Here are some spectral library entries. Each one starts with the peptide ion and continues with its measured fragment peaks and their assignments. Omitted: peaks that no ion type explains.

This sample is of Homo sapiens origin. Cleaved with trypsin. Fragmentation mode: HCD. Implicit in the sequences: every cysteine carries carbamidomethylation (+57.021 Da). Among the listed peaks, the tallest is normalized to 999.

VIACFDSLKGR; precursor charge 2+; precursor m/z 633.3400
1053.5164=999 y9
185.1651=925 a2
527.2614=611 y9^2+
624.8229=508 parent-NH3^2+
624.3265=498 parent-H2O^2+
213.1598=445 b2
120.0810=417 immonium F
822.4473=375 y7
175.1192=300 y1
982.4791=279 y8
491.7432=251 y8^2+
675.3778=219 y6
133.0432=181 immonium C(cam)
560.3517=181 y5
232.1406=158 y2
584.3058=129 y10^2+ isotope
583.8024=113 y10^2+
232.0751=106 int. AC
How sure: 0.99

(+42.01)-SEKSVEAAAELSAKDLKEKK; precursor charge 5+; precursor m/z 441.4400
129.1025=999 y1-H2O
102.0555=699 a1
680.3962=665 y12^2+
644.8785=604 y11^2+
115.0870=574 int. AA-CO
323.2187=557 y5^2+
143.0817=542 int. AA
580.3568=513 y10^2+
130.0502=496 b1
523.8147=479 y9^2+
573.2883=344 b5
715.9156=326 y13^2+
456.2091=309 b4-H2O
555.2781=297 b5-H2O
147.1130=292 y1
201.0873=287 int. EA
173.0922=264 int. EA-CO
275.2079=263 y2
474.2198=242 b4
453.9323=234 y12^3+
702.3313=171 b6
130.0864=158 y1-NH3
477.6134=154 y13^3+
636.3727=139 y11-H2O^2+ isotope
635.8739=138 y11-H2O^2+
How sure: 0.90

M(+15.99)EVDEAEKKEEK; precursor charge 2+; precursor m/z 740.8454
376.1541=999 b3
277.0865=984 b2
129.1031=945 y1-H2O
1105.5291=753 y9
213.0874=702 b2-CH4SO
258.1451=397 y2-H2O
387.1878=386 y3-H2O
249.0914=371 a2
861.4589=370 y7
259.0740=327 b2-H2O
147.1132=311 y1
990.5029=271 y8
533.2989=257 y4
427.1837=230 b4-CH4SO
661.3907=224 y5
130.0877=203 y1-NH3
How sure: 0.99

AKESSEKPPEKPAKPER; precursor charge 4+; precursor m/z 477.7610
574.8255=999 y10^2+
383.5529=610 y10^3+
526.2988=513 y9^2+
349.2040=396 y6^2+
697.4001=384 y6
401.2150=301 y3
175.1194=277 y1
200.1396=270 b2
527.6210=242 y14^3+ isotope
570.3012=205 y15^3+
527.2879=182 y14^3+
102.0556=181 immonium E
452.2503=178 int. EKPP
413.2513=151 y7^2+
760.3818=122 b7
201.1113=121 y3^2+
460.0012=121 y16^4+
199.0714=109 int. ES-H2O
460.2523=104 y16^4+ isotope
183.1129=88 b2-NH3
227.1026=57 int. PE
195.1132=52 int. PP
638.8710=52 y11^2+
217.0823=50 int. ES
600.3480=50 y5
How sure: 0.99

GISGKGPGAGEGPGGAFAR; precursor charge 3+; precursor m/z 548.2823
143.1182=999 a2
338.1827=440 y7^2+
578.3057=389 y6
675.3582=384 y7
736.8675=381 y17^2+
171.1130=279 b2
732.3797=266 y8
175.1193=227 y1
521.2833=175 y5
102.0556=170 immonium E
127.0869=155 int. GP-CO
366.6940=147 y8^2+
155.0817=147 int. GP
120.0810=108 immonium F
727.8618=99 y17-H2O^2+
968.4797=90 b12
600.7930=89 y14^2+
918.4450=82 y10
186.1239=75 int. GK
258.1452=72 b3
187.0716=66 int. GE
393.2253=64 y3
212.1032=64 int. GPG
How sure: 0.99